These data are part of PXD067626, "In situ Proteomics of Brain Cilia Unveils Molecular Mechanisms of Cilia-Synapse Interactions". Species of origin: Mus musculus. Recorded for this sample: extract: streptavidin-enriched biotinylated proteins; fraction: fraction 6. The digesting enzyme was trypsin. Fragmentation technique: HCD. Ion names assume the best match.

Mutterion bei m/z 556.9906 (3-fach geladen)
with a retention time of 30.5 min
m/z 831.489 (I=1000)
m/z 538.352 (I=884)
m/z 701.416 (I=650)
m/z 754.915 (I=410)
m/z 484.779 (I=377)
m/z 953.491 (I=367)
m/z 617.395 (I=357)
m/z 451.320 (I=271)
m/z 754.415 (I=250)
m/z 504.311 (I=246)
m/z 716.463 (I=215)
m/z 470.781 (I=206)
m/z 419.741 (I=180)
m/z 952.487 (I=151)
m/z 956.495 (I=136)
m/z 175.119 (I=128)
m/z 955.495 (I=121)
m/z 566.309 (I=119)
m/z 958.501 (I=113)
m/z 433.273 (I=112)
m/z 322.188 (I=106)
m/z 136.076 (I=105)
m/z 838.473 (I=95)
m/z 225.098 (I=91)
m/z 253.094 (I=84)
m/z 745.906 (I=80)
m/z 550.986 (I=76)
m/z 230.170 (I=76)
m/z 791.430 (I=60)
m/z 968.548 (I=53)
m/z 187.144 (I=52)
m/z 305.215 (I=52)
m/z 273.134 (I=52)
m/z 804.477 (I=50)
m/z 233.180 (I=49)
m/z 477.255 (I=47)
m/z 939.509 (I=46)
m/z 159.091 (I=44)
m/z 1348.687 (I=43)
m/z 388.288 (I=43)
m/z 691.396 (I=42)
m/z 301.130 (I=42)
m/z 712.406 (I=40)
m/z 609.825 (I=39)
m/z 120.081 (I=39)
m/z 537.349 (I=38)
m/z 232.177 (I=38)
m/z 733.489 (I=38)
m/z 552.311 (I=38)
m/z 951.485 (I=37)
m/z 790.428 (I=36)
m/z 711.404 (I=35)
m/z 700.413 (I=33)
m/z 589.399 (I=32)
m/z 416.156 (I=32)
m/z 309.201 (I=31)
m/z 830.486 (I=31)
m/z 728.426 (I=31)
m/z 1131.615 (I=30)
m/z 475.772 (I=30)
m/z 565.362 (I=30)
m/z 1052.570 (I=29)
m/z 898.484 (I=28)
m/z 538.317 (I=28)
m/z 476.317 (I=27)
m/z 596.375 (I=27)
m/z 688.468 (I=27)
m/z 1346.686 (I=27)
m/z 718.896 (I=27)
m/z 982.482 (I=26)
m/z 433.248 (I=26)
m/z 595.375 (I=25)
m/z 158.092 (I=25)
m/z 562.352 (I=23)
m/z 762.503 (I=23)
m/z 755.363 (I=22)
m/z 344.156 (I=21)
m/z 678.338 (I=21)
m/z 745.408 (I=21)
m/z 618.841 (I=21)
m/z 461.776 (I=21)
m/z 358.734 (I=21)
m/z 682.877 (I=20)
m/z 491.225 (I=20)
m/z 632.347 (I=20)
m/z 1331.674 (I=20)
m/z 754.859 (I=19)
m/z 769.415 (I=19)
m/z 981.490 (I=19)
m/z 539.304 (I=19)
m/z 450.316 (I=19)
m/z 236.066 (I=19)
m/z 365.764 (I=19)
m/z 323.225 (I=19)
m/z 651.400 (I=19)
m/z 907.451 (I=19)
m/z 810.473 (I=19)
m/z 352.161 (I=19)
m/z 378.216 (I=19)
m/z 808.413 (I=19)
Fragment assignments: 136.076 -> immonium Y; 225.098 -> internal DH-CO; 253.094 -> internal DH; 273.134 -> internal HY-CO; 301.130 -> internal HY; 305.215 -> intact tag; 352.161 -> internal VDH; 416.156 -> internal DHY; 419.741 -> y4^2+; 433.273 -> b1; 451.320 -> y1; 475.772 -> b6-H2O^2+; 476.317 -> a2; 477.255 -> y5^2+; 484.779 -> b6^2+; 504.311 -> b2; 538.352 -> y2; 550.986 -> prec-H2O^3+; 566.309 -> b7^2+; 589.399 -> a3; 609.825 -> b8^2+; 617.395 -> b3; 688.468 -> a4; 701.416 -> y3; 716.463 -> b4; 831.489 -> b5; 838.473 -> y4; 968.548 -> b6; 1052.570 -> y6; 1131.615 -> b7
Call: [TMTpro]-QALVDHYSK[TMTpro] (99%)
Modifications: a TMTpro tag on the N-terminus and a TMTpro tag on K9; Error: +0.5 ppm; Share of listed intensity explained: 58%; Cleavages seen: 8 of 8; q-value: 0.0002; Species: Mus musculus; Residues the ladder does not order: none